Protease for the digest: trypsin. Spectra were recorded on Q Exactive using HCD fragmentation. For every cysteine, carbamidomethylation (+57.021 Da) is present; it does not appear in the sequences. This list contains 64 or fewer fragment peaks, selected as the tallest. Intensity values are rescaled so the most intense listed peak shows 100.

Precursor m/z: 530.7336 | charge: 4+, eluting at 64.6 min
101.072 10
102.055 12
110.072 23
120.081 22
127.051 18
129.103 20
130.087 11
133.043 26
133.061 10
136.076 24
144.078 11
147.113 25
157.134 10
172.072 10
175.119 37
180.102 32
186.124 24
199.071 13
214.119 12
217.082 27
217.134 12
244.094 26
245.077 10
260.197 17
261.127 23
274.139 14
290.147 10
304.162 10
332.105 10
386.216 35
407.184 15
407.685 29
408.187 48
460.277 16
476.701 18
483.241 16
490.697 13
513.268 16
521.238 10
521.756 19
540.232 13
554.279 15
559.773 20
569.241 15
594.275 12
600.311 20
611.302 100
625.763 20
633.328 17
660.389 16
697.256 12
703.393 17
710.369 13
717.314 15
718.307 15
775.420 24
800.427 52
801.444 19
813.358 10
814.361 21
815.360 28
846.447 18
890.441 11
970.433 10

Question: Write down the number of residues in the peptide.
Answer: Peptide length = 18 residues.

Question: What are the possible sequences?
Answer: FDHHCPWVGNCVGAGNHR
Probability correct: 99%

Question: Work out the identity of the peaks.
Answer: imm. H 110.072, imm. F 120.081, imm. C(cam) 133.043, y1 175.119, int GNC 332.105, y4 483.241, b7^2 490.697, y10^2 521.238, b8^2 540.232, y5 554.279, y6-NH3 594.275, y6 611.302, b10^2 625.763, b5 697.256, y7 710.369

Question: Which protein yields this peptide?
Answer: Palmitoyltransferase ZDHHC17 (ZDHHC17, Q8IUH5, Homo sapiens), residues 463 to 480; it is shared, with other genes numbering 9.

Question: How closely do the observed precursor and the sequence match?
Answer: The theoretical m/z is 530.7326, which gives an error of +1.9 ppm.